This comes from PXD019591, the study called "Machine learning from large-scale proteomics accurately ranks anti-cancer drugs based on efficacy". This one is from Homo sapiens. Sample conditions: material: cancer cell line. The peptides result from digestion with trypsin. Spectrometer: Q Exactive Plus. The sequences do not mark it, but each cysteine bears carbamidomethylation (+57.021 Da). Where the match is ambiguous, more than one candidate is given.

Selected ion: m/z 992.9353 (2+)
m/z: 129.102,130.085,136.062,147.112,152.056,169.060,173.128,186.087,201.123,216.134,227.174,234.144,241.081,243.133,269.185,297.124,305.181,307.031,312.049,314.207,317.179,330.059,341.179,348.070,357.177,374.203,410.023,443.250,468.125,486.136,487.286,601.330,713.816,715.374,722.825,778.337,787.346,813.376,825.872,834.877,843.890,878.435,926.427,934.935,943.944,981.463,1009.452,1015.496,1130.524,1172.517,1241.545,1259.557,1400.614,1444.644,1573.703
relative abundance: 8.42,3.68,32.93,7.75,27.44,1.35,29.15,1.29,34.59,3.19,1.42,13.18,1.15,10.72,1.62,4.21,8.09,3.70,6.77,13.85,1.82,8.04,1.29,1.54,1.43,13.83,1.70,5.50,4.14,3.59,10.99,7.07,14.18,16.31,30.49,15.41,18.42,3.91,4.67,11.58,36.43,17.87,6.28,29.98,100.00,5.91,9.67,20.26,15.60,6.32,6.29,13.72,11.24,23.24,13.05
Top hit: SLLEGQEDHYNNLS[+79.9663]ASK (confidence 0.99)
Monoisotopic mass: 1983.8575 Da
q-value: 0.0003
From protein: Keratin, type I cytoskeletal 19 (KRT19, P08727)
Organism: Homo sapiens
Order taken from the database: S1-L2, G5-H9, L13-S14
Ions assigned: 147.112 (y1); 234.144 (y2); 305.181 (y3); 201.123 (b2); 314.207 (b3); 443.250 (b4); 1009.452 (b9); 1172.517 (b10); 1400.614 (b12); 129.102 (y1-H2O); 130.085 (y1-NH3); 216.134 (y2-H2O); 374.203 (y4-H3PO4); 487.286 (y5-H3PO4); 601.330 (y6-H3PO4); 715.374 (y7-H3PO4); 878.435 (y8-H3PO4); 1015.496 (y9-H3PO4); 1130.524 (y10-H3PO4); 1259.557 (y11-H3PO4); 1444.644 (y13-H3PO4); 722.825 (y13-H3PO4²⁺); 787.346 (y14-H3PO4²⁺); 843.890 (y15-H3PO4²⁺); 173.128 (a2); 981.463 (a9); 943.944 (precursor-H3PO4²⁺); 186.087 (GQ internal); 227.174 (LL internal); 243.133 (LE internal)